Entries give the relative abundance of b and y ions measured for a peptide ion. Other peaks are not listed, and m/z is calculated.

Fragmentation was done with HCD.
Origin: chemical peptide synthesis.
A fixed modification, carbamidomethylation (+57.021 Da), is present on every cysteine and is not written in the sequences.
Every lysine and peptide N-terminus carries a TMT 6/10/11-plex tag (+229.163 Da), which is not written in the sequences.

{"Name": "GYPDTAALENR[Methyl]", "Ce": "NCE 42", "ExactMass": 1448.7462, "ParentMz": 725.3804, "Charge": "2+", "ions": [[189.135, 719, "y1"], [287.192, 999, "b1"], [303.178, 589, "y2"], [432.220, 60, "y3"], [450.255, 579, "b2"], [545.304, 50, "y4"], [616.341, 90, "y5"], [662.335, 420, "b4"], [687.378, 80, "y6"], [763.382, 230, "b5"], [788.426, 360, "y7"], [834.419, 230, "b6"], [903.453, 40, "y8"], [905.457, 250, "b7"], [1000.506, 180, "y9"], [1018.541, 60, "b8"], [1163.569, 30, "y10"]]}

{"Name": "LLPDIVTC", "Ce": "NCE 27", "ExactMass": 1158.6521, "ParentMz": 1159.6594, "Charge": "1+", "ions": [[280.096, 20, "y2"], [343.254, 220, "b1"], [379.165, 10, "y3"], [456.338, 999, "b2"], [668.418, 539, "b4"], [704.328, 250, "y6"], [781.502, 430, "b5"], [817.412, 130, "y7"], [880.570, 629, "b6"], [981.618, 260, "b7"]]}

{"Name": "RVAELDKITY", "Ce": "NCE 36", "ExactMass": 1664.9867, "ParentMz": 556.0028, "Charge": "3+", "ions": [[182.081, 220, "y1"], [193.639, 80, "b1^2"], [278.692, 50, "b3^2"], [283.129, 210, "y2"], [343.213, 230, "b4^2"], [386.271, 60, "b1"], [399.755, 40, "b5^2"], [457.269, 999, "b6^2"], [635.898, 559, "b7^2"], [685.419, 90, "b4"], [692.440, 210, "b8^2"], [742.964, 60, "b9^2"], [753.471, 280, "y4"], [798.503, 50, "b5"], [868.498, 120, "y5"], [913.530, 450, "b6"], [981.582, 90, "y6"]]}